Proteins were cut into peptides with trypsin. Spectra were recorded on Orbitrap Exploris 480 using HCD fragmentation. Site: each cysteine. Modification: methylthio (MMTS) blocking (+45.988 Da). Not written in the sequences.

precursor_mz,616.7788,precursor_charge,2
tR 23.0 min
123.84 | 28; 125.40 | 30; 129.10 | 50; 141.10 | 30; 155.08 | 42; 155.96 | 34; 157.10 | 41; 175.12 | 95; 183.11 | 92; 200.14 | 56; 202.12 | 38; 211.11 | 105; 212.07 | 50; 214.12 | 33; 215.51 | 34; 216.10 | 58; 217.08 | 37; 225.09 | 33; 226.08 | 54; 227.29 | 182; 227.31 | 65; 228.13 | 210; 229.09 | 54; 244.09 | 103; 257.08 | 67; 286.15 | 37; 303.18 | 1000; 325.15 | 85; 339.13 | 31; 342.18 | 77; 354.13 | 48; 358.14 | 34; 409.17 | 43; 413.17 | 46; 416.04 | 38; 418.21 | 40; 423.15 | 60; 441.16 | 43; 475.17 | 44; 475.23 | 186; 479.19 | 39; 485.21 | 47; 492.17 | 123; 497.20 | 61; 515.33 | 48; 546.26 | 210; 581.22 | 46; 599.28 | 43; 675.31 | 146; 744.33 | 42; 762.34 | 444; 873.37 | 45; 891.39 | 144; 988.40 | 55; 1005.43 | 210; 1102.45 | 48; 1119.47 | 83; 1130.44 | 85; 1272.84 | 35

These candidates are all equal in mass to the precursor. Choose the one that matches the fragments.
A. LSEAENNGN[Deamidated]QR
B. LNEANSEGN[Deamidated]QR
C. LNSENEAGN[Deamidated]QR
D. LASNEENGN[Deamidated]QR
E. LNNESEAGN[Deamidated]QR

Candidate E, LNNESEAGN[Deamidated]QR.

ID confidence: 99%
Ion assignments:
- 303.18: y(2)
- 762.34: y(7)
- 228.13: b(2)
- 1005.43: y(9)
- 546.26: y(5)
- 475.23: y(4)
- 675.31: y(6)
- 891.39: y(8)
- 211.11: b(2)-NH3
- 244.09: int NE
- 175.12: y(1)
- 325.15: b(3)-NH3
- 1119.47: y(10)
- 342.18: b(3)
- 216.10: int NE-CO
- 200.14: a(2)
- 988.40: y(9)-NH3
- 226.08: int NE-H2O
- 229.09: int NN
- 1102.45: y(10)-NH3
- 873.37: y(8)-H2O
- 744.33: y(7)-H2O
- 418.21: y(3)
- 217.08: int ES
- 286.15: y(2)-NH3
- 358.14: int NNE